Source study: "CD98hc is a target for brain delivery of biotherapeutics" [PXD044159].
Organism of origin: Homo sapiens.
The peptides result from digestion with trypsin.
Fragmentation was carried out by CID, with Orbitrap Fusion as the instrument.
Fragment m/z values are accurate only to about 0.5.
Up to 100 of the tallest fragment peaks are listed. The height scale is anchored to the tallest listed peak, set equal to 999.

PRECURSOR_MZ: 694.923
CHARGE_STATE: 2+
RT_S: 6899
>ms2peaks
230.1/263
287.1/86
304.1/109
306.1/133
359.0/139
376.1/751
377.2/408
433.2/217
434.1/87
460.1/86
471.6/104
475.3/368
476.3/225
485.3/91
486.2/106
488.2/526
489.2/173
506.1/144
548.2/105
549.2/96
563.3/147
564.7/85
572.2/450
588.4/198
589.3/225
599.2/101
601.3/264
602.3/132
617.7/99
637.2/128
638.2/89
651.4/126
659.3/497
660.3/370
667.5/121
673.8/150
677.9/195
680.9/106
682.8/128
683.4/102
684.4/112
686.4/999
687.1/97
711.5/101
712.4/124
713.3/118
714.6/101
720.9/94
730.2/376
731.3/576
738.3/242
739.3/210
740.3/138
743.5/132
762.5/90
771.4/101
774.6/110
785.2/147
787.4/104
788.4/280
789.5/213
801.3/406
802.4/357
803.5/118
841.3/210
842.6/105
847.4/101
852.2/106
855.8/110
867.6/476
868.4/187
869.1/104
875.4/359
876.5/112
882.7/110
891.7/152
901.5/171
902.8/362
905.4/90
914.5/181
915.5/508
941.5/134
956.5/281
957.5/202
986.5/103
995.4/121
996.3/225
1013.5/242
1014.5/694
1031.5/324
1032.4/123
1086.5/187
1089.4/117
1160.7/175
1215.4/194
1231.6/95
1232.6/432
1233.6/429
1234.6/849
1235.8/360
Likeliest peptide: [TMT6plex]-EELEALVK[TMT6plex], probability 99%
Modifications: a TMT 6/10/11-plex tag on the N-terminus and a TMT 6/10/11-plex tag on K8; Theoretical neutral mass: 1387.8328 Da; Explained intensity: 22%; Backbone bonds with an ion: 7 of 7; Measured neutral mass: 1387.831 Da
Labelled peaks: b1 359.0 | y1 376.1 | a2 460.1 | y2 475.3 | b2 488.2 | b2 isotope 489.2 | y3 588.4 | b3 601.3 | b3 isotope 602.3 | y4 659.3 | b4 730.2 | y5 788.4 | b5 801.3 | y6 901.5 | b6 914.5 | b7-H2O 995.4 | b7 or y7-NH3 1013.5